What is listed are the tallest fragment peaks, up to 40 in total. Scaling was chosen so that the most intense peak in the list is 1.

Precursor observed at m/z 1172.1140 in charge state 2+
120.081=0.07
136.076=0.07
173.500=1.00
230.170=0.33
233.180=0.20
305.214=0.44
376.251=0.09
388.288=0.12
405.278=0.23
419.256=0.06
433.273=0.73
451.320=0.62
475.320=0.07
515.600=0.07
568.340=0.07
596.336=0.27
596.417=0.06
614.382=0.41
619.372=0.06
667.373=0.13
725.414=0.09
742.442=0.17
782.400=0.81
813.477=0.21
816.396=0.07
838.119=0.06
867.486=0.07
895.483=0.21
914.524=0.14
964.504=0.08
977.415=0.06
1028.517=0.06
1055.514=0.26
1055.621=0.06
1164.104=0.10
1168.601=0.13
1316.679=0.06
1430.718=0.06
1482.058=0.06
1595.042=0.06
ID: [TMTpro]-QYADIC[Carbamidomethyl]LFNTAQYK[TMTpro] [near certain]
Error: -3.9 ppm | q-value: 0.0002 | Species: Rattus norvegicus
What each peak is:
| m/z | ion |
|---|---|
| 120.081 | imm(F) |
| 136.076 | imm(Y) |
| 305.214 | tag ion |
| 405.278 | a1 |
| 433.273 | b1 |
| 451.320 | y1 |
| 568.340 | a2 |
| 596.336 | b2 |
| 614.382 | y2 |
| 667.373 | b3 |
| 725.414 | y3-17 |
| 742.442 | y3 |
| 782.400 | b4 |
| 813.477 | y4 |
| 867.486 | a5 |
| 895.483 | b5 |
| 914.524 | y5 |
| 1055.514 | b6 |
| 1168.601 | b7 |

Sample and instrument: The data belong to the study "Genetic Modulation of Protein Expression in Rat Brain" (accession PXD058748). Sampled organism(s): Rattus norvegicus. Sample conditions: material: whole brain. Digested with trypsin. The instrument was Orbitrap Fusion, and the fragmentation method was HCD.